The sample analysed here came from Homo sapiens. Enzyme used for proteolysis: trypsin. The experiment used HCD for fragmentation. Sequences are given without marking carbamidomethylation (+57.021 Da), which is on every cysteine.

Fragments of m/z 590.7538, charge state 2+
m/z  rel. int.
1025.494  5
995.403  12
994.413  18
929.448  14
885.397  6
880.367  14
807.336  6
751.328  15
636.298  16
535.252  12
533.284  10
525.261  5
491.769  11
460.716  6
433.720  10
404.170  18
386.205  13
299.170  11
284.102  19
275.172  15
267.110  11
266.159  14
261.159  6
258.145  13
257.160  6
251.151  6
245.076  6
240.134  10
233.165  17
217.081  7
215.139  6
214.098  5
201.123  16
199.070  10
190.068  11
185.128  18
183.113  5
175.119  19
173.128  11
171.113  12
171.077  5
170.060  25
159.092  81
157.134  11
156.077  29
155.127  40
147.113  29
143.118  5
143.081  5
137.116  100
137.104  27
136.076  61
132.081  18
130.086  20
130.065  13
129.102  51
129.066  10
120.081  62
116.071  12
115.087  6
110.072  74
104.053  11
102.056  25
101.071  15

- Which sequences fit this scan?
  - WNQ[+0.9840]DTMEQK [very strong, 99%]

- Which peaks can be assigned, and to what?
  {"imm W": 159.092, "y1-H2O": 129.102, "y1": 147.113, "imm E": 102.056, "y1-NH3": 130.086, "b2-NH3": 284.102, "y8": 994.413, "y5": 636.298, "y2": 275.172, "imm Q": 101.071, "y6": 751.328, "y7": 880.367, "y3-H2O": 386.205, "y2-NH3": 258.145, "y4": 535.252, "imm M": 104.053, "y2-H2O": 257.160}

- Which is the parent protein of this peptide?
  Splicing factor 1 (SF1, Q15637), residues 22 to 30.

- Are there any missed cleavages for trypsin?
  Count: 0.